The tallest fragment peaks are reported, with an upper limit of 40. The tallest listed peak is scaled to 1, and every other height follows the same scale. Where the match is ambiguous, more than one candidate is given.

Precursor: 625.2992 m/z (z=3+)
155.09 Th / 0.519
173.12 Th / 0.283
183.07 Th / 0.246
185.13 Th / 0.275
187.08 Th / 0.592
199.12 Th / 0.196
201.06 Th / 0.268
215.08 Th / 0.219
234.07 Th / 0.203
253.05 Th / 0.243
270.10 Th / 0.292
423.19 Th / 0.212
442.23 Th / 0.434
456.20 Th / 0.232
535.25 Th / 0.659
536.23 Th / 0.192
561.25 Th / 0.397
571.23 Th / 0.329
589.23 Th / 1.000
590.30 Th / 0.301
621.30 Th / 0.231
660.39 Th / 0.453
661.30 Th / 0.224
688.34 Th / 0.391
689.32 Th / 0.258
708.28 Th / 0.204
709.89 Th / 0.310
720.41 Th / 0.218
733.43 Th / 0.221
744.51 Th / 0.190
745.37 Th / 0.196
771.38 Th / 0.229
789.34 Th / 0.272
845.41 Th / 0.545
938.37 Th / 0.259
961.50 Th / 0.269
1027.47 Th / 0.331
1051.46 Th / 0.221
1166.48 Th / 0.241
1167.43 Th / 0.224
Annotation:
- 589.23: b_5
- 845.41: y_15-H2O²⁺
- 155.09: y_1
- 660.39: a_6
- 442.23: b_4
- 561.25: a_5
- 688.34: b_6
- 571.23: y_5
- 709.89: b_12²⁺
- 590.30: b_5 13C
- 270.10: y_2
- 185.13: y_3²⁺
- 789.34: b_7
- 938.37: y_8
- 253.05: y_2-NH3
- 1166.48: b_10
- 456.20: y_4
- 771.38: b_7-H2O
- 1167.43: b_10 13C
- 1051.46: b_9
- 708.28: y_6
- 744.51: b_13-H2O²⁺
Interpretation: R[+10.0083]GFAFVTFDDHDSVDK[+8.0142] (prob. 0.99)
Formula: C71[13C]12H118N16[15N]6O27 | Precursor mass error: -0.2 ppm | Bond coverage: 12 of 15 | Residues the ladder does not order: R1-A4

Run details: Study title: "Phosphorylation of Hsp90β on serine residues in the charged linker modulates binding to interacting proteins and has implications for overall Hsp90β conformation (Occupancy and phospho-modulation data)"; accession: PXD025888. The material is from Homo sapiens. Instrument of acquisition: Orbitrap Fusion. Fragments were measured at unit resolution, so match them within 0.5 m/z.